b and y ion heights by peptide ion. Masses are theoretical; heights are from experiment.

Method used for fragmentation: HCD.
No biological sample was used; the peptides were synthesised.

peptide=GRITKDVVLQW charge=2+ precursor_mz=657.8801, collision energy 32
205.097/0.230 y1
214.130/0.060 b2
327.214/0.020 b3
333.156/0.360 y2
336.195/0.090 b6^2+
385.730/0.300 b7^2+
435.264/0.230 b8^2+
446.240/0.080 y3
491.806/0.230 b9^2+
555.835/0.340 b10^2+
556.357/0.250 b5
671.383/0.730 b6
770.452/0.500 b7
869.520/0.940 b8
982.604/1.000 b9
1110.663/0.250 b10

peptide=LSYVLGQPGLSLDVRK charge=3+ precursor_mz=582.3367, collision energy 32
147.113/0.040 y1
201.123/0.150 b2
303.214/0.030 y2
359.216/0.030 y6^2+
364.187/0.130 b3
402.282/0.250 y3
415.758/0.020 y7^2+
444.269/0.020 y8^2+
463.255/0.110 b4
492.795/0.890 y9^2+
517.309/0.080 y4
556.825/0.030 y10^2+
576.339/0.020 b5
585.336/0.200 y11^2+
630.393/0.070 y5
633.361/0.050 b6
641.878/0.390 y12^2+
691.412/0.170 y13^2+
717.425/0.250 y6
772.943/0.100 y14^2+
816.459/0.090 y15^2+
830.509/0.050 y7
887.531/0.120 y8
984.584/1.000 y9
1112.642/0.030 y10
1169.664/0.120 y11
1282.748/0.050 y12

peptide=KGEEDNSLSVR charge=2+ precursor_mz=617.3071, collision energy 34
175.119/0.440 y1
186.124/0.140 b2
274.187/0.080 y2
315.166/0.140 b3
361.219/0.250 y3
444.209/0.090 b4
474.303/0.140 y4
559.236/0.150 b5
561.336/0.240 y5
673.279/0.020 b6
675.378/0.510 y6
760.311/0.040 b7
790.405/0.370 y7
873.395/0.050 b8
919.448/0.330 y8
960.427/0.040 b9
1048.491/0.230 y9
1059.495/0.030 b10
1105.512/1.000 y10

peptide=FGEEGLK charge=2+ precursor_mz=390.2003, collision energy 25
147.113/0.060 y1
205.097/0.120 b2
260.197/0.010 y2
317.218/0.080 y3
334.140/0.020 b3
446.261/0.090 y4
575.304/0.200 y5
632.325/1.000 y6

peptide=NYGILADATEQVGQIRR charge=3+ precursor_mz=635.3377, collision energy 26
278.114/0.200 b2
335.135/0.170 b3
448.219/0.050 b4
561.303/0.010 b5
579.323/0.090 y10^2+
636.836/0.100 y11^2+
672.355/0.280 y12^2+
728.897/0.710 y13^2+
785.439/0.130 y14^2+
813.950/1.000 y15^2+
895.481/0.030 y16^2+

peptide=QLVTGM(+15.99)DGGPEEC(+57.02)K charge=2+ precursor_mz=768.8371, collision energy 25
147.113/0.079 y1
242.150/0.553 b2
307.143/0.368 y2
341.218/0.526 b3
436.186/0.184 y3
442.266/0.105 b4
519.697/0.053 y9^2+
548.208/0.105 y10^2+
598.732/0.763 y11^2+
646.323/0.053 b6
648.266/0.421 y12^2+
662.281/0.211 y5
704.808/0.053 y13^2+
719.303/0.211 y6
761.350/0.079 b7
776.324/0.368 y7
891.351/0.395 y8
1038.387/0.184 y9
1095.408/0.658 y10
1101.488/0.053 b11
1196.456/1.000 y11
1230.531/0.053 b12
1295.524/0.447 y12

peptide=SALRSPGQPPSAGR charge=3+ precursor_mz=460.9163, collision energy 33
159.076/0.170 b2
175.119/0.050 y1
232.140/0.010 y2
244.135/0.220 y5^2+
272.160/0.010 b3
292.661/0.680 y6^2+
303.178/0.030 y3
306.677/0.010 b6^2+
335.188/0.030 b7^2+
390.210/0.190 y4
399.217/0.040 b8^2+
428.262/0.080 b4
447.743/0.010 b9^2+
487.262/1.000 y5
515.294/0.090 b5
555.294/0.040 y11^2+
584.315/0.970 y6
603.815/0.080 b13^2+
611.836/0.190 y12^2+
612.346/0.120 b6
647.355/0.020 y13^2+
669.368/0.320 b7
797.426/0.550 b8

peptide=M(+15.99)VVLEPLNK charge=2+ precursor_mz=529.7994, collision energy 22
147.113/0.040 y1
247.111/0.740 b2
261.156/0.050 y2
346.180/0.640 b3
406.747/0.030 y7^2+
459.264/0.130 b4
471.293/0.380 y4
588.306/0.160 b5
600.335/0.280 y5
713.419/0.750 y6
798.443/0.020 b7
812.488/1.000 y7
911.556/0.050 y8

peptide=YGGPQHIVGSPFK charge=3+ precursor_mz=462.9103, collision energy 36
147.113/0.750 y1
221.092/0.310 b2
278.114/0.040 b3
294.181/0.360 y2
320.646/0.040 b6^2+
391.234/1.000 y3
442.753/0.150 y8^2+
478.266/0.110 y4
503.225/0.040 b5
535.287/0.470 y5
555.309/0.160 y10^2+
583.819/0.090 y11^2+
612.330/0.210 y12^2+
634.356/0.810 y6
640.284/0.110 b6
747.440/0.400 y7
753.368/0.100 b7
884.499/0.470 y8
1012.557/0.060 y9

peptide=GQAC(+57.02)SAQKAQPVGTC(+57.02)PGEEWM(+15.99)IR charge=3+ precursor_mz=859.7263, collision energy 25
175.119/0.040 y1
186.087/0.180 b2
257.124/0.110 b3
288.203/0.020 y2
417.155/0.060 b4
435.238/0.030 y3
451.711/0.030 b9^2+
504.187/0.020 b5
515.740/0.150 b10^2+
517.242/0.330 y8^2+
564.267/0.080 b11^2+
575.224/0.040 b6
597.258/0.180 y9^2+
613.801/0.150 b12^2+
621.318/0.060 y4
642.312/0.050 b13^2+
647.781/0.020 y10^2+
676.292/0.070 y11^2+
692.836/0.100 b14^2+
703.283/0.060 b7
750.360/0.090 y5
772.851/0.230 b15^2+
774.353/0.780 y13^2+
831.378/0.040 b8
838.382/0.040 y14^2+
849.888/0.010 b17^2+
873.901/0.020 y15^2+
879.403/0.040 y6
902.415/0.110 b9
936.424/0.050 y7
937.948/0.050 y16^2+
1001.977/0.020 y17^2+
1030.474/0.640 b10
1033.477/1.000 y8
1037.496/0.060 y18^2+
1081.012/0.130 y19^2+
1161.027/0.130 y20^2+
1193.508/0.160 y9
1196.546/0.180 y21^2+
1226.595/0.100 b12
1283.616/0.040 b13
1294.555/0.050 y10
1351.577/0.270 y11
1384.664/0.040 b14
1450.645/0.030 y12
1544.694/0.070 b15
1547.698/0.150 y13